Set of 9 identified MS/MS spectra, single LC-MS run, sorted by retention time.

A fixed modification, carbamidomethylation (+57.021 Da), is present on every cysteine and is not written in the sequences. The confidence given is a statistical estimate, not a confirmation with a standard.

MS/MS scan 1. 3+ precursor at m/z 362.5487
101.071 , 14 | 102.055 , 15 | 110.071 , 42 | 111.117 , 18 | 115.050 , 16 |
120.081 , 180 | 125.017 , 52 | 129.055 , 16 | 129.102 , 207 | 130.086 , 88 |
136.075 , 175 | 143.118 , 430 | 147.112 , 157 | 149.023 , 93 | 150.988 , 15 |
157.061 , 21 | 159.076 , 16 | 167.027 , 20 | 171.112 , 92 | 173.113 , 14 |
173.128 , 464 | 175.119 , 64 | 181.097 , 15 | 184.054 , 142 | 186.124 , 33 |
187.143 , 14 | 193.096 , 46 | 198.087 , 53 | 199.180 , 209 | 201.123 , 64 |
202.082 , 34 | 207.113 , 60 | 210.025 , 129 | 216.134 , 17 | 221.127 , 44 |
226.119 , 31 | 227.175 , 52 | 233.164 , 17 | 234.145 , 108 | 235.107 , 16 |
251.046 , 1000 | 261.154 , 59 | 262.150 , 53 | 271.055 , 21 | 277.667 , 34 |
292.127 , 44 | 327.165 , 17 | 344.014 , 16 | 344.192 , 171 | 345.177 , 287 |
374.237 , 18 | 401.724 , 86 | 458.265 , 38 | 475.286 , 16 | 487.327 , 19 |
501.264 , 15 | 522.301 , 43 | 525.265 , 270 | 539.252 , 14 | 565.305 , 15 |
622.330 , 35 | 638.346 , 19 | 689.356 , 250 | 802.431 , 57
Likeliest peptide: GILLGENNKK [highly likely]
Modifications: none
Calculated mass: 1084.6241 Da
Source protein: Mitochondrial substrate carrier family protein ancA (ancA, O97470)
Precursor neutral mass: 1084.624 Da
Fragment ions: 143.118 [a2] | 345.177 [y6++] | 689.356 [y6] | 129.102 [y1-H2O] | 147.112 [y1] | 171.112 [b2] | 130.086 [y1-NH3] | 401.724 [y7++] | 802.431 [y7] | 458.265 [y8++] | 102.055 [Imm-E]

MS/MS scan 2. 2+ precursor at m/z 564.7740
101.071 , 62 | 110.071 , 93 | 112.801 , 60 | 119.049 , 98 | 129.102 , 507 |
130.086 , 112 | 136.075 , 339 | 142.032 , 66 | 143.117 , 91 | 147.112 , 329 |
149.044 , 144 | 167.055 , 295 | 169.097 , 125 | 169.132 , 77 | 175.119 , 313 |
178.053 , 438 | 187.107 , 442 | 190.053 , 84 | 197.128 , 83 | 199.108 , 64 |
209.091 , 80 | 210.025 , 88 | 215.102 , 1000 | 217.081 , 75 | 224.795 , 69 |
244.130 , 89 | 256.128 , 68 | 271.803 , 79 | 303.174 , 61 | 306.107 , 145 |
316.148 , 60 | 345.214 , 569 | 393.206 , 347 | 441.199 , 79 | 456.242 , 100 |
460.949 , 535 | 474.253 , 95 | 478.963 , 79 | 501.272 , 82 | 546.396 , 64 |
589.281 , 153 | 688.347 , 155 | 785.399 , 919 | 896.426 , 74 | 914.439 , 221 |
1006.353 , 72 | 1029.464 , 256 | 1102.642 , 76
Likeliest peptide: VDEPVDEPTK [almost certain]
Modifications: none
Calculated mass: 1127.5346 Da
Source protein: Probable serine/threonine-protein kinase kinX (kinX, Q23915)
Precursor neutral mass: 1127.533 Da
Fragment ions: 215.102 [b2] | 785.399 [y7] | 345.214 [y3] | 129.102 [y1-H2O] | 187.107 [a2] | 393.206 [y7++] | 147.112 [y1] | 1029.464 [y9] | 914.439 [y8] | 688.347 [y6] | 589.281 [y5] | 130.086 [y1-NH3] | 456.242 [y4-H2O] | 474.253 [y4] | 197.128 [internal PV] | 441.199 [b4] | 169.132 [internal PV-CO] | 896.426 [y8-H2O] | 199.108 [internal PT] | 316.148 [a3]

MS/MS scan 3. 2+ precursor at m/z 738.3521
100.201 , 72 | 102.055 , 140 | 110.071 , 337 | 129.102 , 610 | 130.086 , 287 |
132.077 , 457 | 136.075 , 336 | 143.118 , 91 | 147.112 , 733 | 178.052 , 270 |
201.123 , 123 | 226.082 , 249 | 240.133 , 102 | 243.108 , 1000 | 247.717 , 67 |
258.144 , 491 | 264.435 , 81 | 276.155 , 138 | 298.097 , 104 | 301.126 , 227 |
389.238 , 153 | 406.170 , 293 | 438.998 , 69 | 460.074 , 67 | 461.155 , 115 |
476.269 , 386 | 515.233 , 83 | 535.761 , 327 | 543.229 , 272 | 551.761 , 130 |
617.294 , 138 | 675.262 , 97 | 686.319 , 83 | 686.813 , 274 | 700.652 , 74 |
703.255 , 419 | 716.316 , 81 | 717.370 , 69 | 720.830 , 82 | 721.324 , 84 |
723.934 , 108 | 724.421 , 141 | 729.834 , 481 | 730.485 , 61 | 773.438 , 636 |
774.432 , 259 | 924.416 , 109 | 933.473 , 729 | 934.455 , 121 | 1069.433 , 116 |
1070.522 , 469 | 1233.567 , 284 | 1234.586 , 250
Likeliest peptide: NQYHCPTVSLEK [almost certain]
Modifications: only the fixed ones
Calculated mass: 1474.6875 Da
Source protein: Large ribosomal subunit protein uL15 (rpl27a, P48160)
Precursor neutral mass: 1474.690 Da
Fragment ions: 243.108 [b2] | 147.112 [y1] | 933.473 [y8] | 773.438 [y7] | 129.102 [y1-H2O] | 258.144 [y2-H2O] | 729.834 [parent-NH3++] | 1070.522 [y9] | 703.255 [b5] | 476.269 [y4] | 110.071 [Imm-H] | 136.075 [Imm-Y] | 535.761 [y9++] | 406.170 [b3] | 130.086 [y1-NH3] | 543.229 [b4] | 226.082 [b2-NH3] | 301.126 [internal YH] | 389.238 [y3] | 102.055 [Imm-E] | 617.294 [y10++] | 276.155 [y2] | 201.123 [internal TV] | 461.155 [internal YHC] | 298.097 [internal HC] | 675.262 [a5] | 515.233 [a4]

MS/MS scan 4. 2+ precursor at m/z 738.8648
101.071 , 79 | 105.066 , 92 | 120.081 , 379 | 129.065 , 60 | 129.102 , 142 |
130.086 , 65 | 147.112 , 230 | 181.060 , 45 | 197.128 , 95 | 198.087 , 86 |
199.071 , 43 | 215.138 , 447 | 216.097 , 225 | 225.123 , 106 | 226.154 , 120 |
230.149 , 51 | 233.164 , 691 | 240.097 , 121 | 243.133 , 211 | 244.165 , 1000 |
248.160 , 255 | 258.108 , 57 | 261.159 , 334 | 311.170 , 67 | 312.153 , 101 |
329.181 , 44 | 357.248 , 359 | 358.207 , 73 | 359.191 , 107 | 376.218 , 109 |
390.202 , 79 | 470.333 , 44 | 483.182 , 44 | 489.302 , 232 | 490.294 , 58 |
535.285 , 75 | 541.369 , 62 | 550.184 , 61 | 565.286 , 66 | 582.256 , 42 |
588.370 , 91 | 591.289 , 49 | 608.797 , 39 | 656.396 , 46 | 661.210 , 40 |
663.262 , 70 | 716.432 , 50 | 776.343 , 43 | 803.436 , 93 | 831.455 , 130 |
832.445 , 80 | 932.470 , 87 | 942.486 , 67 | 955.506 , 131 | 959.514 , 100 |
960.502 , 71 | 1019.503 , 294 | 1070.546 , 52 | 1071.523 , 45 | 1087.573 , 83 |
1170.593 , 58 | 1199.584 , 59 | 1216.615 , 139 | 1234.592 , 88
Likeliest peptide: ELSQSEM(ox)DAILPK [almost certain]
Modifications: oxidation on M7
Calculated mass: 1475.7178 Da
Source protein: Calcium-transporting ATPase PAT1 (patA, P54678)
Precursor neutral mass: 1475.715 Da
Fragment ions: 244.165 [y2] | 215.138 [a2] | 357.248 [y3] | 1019.503 [y9] | 147.112 [y1] | 243.133 [b2] | 129.102 [y1-H2O] | 955.506 [y9-CH4SO] | 226.154 [y2-H2O] | 225.123 [b2-H2O] | 312.153 [b3-H2O] | 803.436 [y7] | 1234.592 [y11] | 932.470 [y8] | 101.071 [Imm-Q] | 311.170 [internal LSQ-H2O] | 130.086 [y1-NH3] | 541.369 [y5] | 1170.593 [y11-CH4SO] | 656.396 [y6] | 329.181 [internal LSQ] | 470.333 [y4] | 608.797 [y11-H2O++]
Likely co-fragmented peptide: FLEQQNQVLETK (2+, m/z 738.89): 248.160 [y2] | 261.159 [b2] | 390.202 [b3] | 831.455 [y7] | 959.514 [y8] | 1087.573 [y9] | 1216.615 [y10]

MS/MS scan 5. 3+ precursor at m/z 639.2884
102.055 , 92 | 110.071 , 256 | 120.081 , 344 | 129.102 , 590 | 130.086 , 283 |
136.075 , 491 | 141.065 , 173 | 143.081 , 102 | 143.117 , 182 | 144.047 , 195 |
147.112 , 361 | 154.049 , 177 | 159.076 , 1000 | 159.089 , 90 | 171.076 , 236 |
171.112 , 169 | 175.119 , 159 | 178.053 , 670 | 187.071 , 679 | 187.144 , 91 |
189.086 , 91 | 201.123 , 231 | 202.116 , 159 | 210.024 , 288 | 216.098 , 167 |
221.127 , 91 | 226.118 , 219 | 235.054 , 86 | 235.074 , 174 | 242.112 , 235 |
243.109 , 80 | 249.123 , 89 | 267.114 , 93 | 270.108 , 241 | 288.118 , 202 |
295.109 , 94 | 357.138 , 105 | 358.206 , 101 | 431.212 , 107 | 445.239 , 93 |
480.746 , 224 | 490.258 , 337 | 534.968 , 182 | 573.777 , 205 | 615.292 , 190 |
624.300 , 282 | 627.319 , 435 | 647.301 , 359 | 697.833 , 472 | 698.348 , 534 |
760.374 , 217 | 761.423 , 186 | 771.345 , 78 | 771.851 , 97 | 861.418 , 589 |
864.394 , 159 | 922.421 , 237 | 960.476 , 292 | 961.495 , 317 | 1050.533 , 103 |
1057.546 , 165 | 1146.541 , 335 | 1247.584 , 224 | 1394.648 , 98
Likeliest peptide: DATSM(ox)FTGEVYAHSNAAK [almost certain]
Modifications: oxidation on M5
Calculated mass: 1914.8418 Da
Source protein: Delta 9 fatty acid desaturase (DDB_G0273105, Q556T4)
Precursor neutral mass: 1914.843 Da
Fragment ions: 159.076 [a2] | 187.071 [b2] | 129.102 [y1-H2O] | 861.418 [y8] | 698.348 [y7] | 136.075 [Imm-Y] | 697.833 [y13++] | 627.319 [y6] | 147.112 [y1] | 120.081 [Imm-F] | 490.258 [y5] | 1146.541 [y11] | 960.476 [y9] | 130.086 [y1-NH3] | 624.300 [y12++] | 110.071 [Imm-H] | 270.108 [b3-H2O] | 171.076 [internal TS-H2O] | 201.123 [y2-NH3] | 480.746 [y9++] | 1247.584 [y12] | 573.777 [y11++] | 288.118 [b3] | 615.292 [y12-H2O++] | 235.074 [internal SM(ox)] | 202.116 [y4++] | 431.212 [y8++] | 357.138 [b4-H2O] | 143.081 [internal AA] | 1394.648 [y13] | 771.851 [y14++ M+1] | 295.109 [internal M(ox)F] | 267.114 [internal M(ox)F-CO] | 102.055 [Imm-E] | 221.127 [internal FT-CO] | 189.086 [internal TS] | 249.123 [internal FT] | 771.345 [y14++]

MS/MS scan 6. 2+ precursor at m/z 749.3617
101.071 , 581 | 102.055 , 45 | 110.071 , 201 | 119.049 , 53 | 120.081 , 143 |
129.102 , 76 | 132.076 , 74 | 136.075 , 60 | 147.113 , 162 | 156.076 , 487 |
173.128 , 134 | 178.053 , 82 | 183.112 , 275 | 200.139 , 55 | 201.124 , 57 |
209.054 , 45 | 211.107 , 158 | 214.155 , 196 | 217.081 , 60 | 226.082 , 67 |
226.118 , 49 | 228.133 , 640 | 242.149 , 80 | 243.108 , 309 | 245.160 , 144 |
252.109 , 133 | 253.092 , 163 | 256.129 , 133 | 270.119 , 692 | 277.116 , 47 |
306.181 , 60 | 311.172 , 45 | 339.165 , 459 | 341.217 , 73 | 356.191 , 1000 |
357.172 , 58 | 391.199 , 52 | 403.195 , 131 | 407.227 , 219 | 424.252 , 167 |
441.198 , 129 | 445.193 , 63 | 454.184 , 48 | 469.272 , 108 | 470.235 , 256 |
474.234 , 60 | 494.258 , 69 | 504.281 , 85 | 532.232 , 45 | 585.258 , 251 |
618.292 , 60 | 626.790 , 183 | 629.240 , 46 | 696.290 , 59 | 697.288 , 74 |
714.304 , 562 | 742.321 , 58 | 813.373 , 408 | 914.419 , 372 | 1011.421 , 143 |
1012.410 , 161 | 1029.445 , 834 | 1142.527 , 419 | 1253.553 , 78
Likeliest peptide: LNQLDTVEDSINH [almost certain]
Modifications: none
Calculated mass: 1496.7107 Da
Source protein: Cationic amino acid transporter C-terminal domain-containing protein (ctrC, Q54F04)
Precursor neutral mass: 1496.709 Da
Fragment ions: 356.191 [b3] | 1029.445 [y9] | 270.119 [y2] | 228.133 [b2] | 101.071 [Imm-Q] | 714.304 [y6] | 156.076 [y1] | 339.165 [b3-NH3] | 1142.527 [y10] | 813.373 [y7] | 914.419 [y8] | 243.108 [internal NQ] | 183.112 [internal TV-H2O] | 470.235 [y4] | 585.258 [y5] | 110.071 [Imm-H] | 214.155 [internal QL-CO] | 626.790 [y11-H2O++] | 253.092 [y2-NH3] | 1012.410 [y9-NH3] | 211.107 [b2-NH3] | 173.128 [internal TV-CO] | 252.109 [y2-H2O] | 469.272 [b4] | 242.149 [internal QL] | 1253.553 [y11-NH3] | 445.193 [internal DTVE] | 217.081 [internal DT] | 696.290 [y6-H2O] | 201.124 [internal TV] | 200.139 [a2] | 102.055 [Imm-E]

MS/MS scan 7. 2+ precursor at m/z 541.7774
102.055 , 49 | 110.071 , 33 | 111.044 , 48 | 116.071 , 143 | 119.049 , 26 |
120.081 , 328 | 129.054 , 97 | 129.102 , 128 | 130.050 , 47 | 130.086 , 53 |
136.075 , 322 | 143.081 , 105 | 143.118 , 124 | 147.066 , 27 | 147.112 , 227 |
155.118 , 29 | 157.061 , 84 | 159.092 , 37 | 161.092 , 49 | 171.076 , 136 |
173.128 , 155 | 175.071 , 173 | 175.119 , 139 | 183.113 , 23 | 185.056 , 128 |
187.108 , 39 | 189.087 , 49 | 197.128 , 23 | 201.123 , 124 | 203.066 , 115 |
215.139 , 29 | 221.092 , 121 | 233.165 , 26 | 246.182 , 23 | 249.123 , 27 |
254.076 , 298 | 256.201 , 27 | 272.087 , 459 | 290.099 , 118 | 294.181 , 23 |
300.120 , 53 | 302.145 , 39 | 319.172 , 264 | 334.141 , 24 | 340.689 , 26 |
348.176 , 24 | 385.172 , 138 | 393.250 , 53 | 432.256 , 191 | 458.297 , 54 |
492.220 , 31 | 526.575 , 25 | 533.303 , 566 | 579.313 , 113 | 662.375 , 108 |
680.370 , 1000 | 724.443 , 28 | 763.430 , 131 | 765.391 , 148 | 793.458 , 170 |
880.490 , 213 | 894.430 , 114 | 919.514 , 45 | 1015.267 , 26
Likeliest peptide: DSSLFTIGSR [almost certain]
Modifications: none
Calculated mass: 1081.5404 Da
Source protein: Uncharacterized protein (DDB_G0293034, Q54CD7)
Precursor neutral mass: 1081.540 Da
Fragment ions: 680.370 [y6] | 533.303 [y5] | 272.087 [b3-H2O] | 120.081 [Imm-F] | 319.172 [y3] | 880.490 [y8] | 432.256 [y4] | 175.071 [a2] | 793.458 [y7] | 173.128 [internal SL-CO] | 175.119 [y1] | 385.172 [b4-H2O] | 185.056 [b2-H2O] | 201.123 [internal SL] | 290.099 [b3] | 203.066 [b2] | 302.145 [y3-NH3] | 215.139 [internal TI] | 249.123 [internal FT] | 340.689 [y6++] | 197.128 [internal TI-H2O] | 183.113 [internal SL-H2O]

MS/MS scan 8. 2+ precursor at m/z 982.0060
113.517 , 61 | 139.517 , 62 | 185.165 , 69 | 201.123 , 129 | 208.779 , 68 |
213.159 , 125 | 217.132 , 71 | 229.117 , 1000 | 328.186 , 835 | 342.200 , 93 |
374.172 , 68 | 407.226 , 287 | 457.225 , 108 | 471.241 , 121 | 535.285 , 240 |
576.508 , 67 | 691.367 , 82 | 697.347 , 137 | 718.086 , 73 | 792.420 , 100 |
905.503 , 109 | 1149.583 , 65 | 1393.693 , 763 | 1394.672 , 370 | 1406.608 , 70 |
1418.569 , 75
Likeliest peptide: VEVIEPFEDLTGVGAPYK [almost certain]
Modifications: none
Calculated mass: 1961.9986 Da
Source protein: Transmembrane protein (DDB_G0276291, Q7KWR8)
Precursor neutral mass: 1961.997 Da
Fragment ions: 229.117 [b2] | 328.186 [b3] | 1393.693 [y13] | 407.226 [y3] | 535.285 [y5] | 697.347 [y13++] | 201.123 [a2] | 213.159 [internal VI] | 471.241 [internal EVIE] | 905.503 [y9] | 792.420 [y8] | 342.200 [internal EVI] | 691.367 [y7] | 185.165 [internal VI-CO] | 1149.583 [y11]

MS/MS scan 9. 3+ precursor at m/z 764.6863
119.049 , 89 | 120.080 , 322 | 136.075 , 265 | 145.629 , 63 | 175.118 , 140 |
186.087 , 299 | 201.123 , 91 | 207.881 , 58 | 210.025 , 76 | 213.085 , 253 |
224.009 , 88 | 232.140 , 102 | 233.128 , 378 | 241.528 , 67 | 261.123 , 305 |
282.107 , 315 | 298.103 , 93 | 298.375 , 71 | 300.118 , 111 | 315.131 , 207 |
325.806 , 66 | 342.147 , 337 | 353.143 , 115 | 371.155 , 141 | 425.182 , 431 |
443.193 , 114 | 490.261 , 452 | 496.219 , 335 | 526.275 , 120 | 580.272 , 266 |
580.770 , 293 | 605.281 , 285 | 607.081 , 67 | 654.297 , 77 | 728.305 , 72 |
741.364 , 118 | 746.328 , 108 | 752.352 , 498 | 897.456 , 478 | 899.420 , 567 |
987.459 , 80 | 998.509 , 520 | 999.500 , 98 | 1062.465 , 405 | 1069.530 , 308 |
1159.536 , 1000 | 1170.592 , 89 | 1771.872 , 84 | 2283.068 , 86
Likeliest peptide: ANEFSTLPDSAPYFFDSIDR [highly likely]
Modifications: none
Calculated mass: 2291.0382 Da
Source protein: Guanine nucleotide-binding protein alpha-2 subunit (gpaB, P16051)
Precursor neutral mass: 2291.037 Da
Fragment ions: 1159.536 [y9] | 899.420 [y7] | 752.352 [y6] | 490.261 [y4] | 1062.465 [b10] | 233.128 [internal PY-CO] | 120.080 [Imm-F] | 282.107 [internal PDS-H2O] | 261.123 [internal PY] | 186.087 [b2] | 580.770 [y9++ M+1] | 605.281 [y5] | 580.272 [y9++] | 136.075 [Imm-Y] | 213.085 [internal PD] | 315.131 [b3] | 371.155 [internal PDSA] | 175.118 [y1] | 300.118 [internal PDS] | 746.328 [b7-NH3] | 298.103 [b3-NH3] | 201.123 [internal SI]

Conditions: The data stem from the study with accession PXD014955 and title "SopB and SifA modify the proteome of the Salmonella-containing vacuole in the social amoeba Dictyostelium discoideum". The study covers Dictyostelium discoideum and Salmonella enterica subsp. enterica serovar Typhimurium str. 14028S. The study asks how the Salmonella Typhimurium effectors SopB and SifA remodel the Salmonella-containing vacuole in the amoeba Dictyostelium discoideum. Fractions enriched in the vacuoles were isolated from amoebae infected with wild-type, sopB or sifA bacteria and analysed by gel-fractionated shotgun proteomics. Conditions of this sample: fraction: gel slice 1. Proteins were subjected to digestion with trypsin. The instrument in this experiment was Q Exactive; ions were fragmented by HCD.